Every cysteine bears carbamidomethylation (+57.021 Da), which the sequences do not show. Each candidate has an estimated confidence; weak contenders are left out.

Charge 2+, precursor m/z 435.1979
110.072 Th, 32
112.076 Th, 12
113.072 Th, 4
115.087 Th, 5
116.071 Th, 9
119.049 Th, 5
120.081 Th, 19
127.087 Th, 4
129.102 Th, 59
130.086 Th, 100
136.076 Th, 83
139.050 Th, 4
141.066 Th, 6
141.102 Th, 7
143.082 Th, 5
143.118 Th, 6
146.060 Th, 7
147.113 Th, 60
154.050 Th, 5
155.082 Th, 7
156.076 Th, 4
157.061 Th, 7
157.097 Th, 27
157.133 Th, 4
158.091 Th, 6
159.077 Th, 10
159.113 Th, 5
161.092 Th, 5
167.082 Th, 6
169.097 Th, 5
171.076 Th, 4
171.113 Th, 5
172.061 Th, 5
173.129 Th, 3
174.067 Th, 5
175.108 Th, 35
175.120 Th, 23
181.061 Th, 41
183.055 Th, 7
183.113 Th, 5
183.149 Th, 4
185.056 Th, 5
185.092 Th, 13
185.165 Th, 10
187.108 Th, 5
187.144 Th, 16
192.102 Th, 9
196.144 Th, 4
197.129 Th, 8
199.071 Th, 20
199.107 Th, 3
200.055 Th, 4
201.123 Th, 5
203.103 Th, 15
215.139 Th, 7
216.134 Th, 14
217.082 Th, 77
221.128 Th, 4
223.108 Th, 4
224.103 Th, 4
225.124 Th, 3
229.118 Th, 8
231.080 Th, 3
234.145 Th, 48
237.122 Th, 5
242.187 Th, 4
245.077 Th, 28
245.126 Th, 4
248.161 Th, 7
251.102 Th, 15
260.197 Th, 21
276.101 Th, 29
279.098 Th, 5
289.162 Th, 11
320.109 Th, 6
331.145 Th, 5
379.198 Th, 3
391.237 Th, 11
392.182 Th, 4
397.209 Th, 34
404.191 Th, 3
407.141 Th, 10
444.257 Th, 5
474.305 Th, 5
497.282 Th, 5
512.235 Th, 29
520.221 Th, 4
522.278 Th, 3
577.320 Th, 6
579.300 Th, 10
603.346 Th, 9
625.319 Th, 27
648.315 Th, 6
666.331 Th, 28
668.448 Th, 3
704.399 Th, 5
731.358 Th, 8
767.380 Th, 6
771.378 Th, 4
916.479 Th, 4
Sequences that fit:
* DELDYSK, probability 98%
Modified residues: none | Elemental formula: C37H56N8O16 | Calculated mass: 868.3814 Da | Residues whose order the peaks leave open: D1-E2
Assigned peaks: 129.102 (y1-H2O) | 130.086 (y1-NH3) | 136.076 (Imm-Y) | 147.113 (y1) | 216.134 (y2-H2O) | 217.082 (a2) | 234.145 (y2) | 245.077 (b2) | 379.198 (y3-H2O) | 392.182 (int(LDY)) | 397.209 (y3) | 512.235 (y4) | 625.319 (y5)

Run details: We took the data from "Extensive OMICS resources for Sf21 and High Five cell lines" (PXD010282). Organisms in this study: Spodoptera frugiperda and Trichoplusia ni. Sample details: strain: Sf21; material: cells; extract: tryptic peptides, high pH reversed-phase prefractionated; method: MaxQuant Andromeda peak list, HCD FTMS. The proteins underwent trypsin digestion. Processing: isotope clusters collapsed and converted to charge 1; other peaks left as measured.